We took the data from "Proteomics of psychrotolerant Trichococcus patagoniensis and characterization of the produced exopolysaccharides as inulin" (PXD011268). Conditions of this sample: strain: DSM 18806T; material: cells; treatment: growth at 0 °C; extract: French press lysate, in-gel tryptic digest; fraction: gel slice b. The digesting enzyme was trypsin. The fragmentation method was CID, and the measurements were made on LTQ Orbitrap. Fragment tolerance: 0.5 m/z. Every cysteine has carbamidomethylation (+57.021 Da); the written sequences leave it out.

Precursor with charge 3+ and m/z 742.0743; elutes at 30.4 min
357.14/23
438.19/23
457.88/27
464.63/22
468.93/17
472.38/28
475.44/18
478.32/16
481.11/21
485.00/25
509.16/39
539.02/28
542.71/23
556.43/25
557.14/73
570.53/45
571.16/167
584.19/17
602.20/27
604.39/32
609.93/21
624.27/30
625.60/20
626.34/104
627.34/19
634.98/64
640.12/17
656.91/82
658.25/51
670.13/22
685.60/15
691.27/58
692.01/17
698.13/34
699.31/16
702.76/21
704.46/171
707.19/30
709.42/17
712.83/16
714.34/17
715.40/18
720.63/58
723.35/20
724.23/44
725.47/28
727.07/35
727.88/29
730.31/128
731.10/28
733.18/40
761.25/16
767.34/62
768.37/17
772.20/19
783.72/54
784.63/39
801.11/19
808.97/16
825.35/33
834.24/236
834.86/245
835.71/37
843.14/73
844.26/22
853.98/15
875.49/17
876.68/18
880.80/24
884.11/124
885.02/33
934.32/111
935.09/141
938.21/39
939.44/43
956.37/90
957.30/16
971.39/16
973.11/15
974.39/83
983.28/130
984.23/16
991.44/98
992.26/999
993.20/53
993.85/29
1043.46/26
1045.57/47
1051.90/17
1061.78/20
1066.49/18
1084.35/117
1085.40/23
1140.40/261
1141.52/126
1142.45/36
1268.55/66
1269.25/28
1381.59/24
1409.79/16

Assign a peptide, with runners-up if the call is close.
{"LKDTVTNAIQPYLYEKTAR": "99%"}

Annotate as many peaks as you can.
b3 at 357.14, b10++ at 542.71, b5 at 557.14, y9++ at 571.16, b6 at 658.25, y11++ at 691.27, y18+++ at 704.46, y6 at 767.34, y6 13C at 768.37, y13++ at 783.72, y14++ at 834.86, b8 at 843.14, b8 13C at 844.26, y15++ at 884.11, y16++ at 934.32, b9 at 956.37, b9 13C at 957.30, y17-H2O++ or y17-NH3++ at 983.28, y17++ at 992.26, y8 at 1043.46, b10 at 1084.35, b10 13C at 1085.40, y9 at 1140.40, y9 13C at 1141.52, y10 at 1268.55, y11 at 1381.59

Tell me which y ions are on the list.
y6, y8, y9, y10, y11, y13, y14, y15, y16, y17 and y18.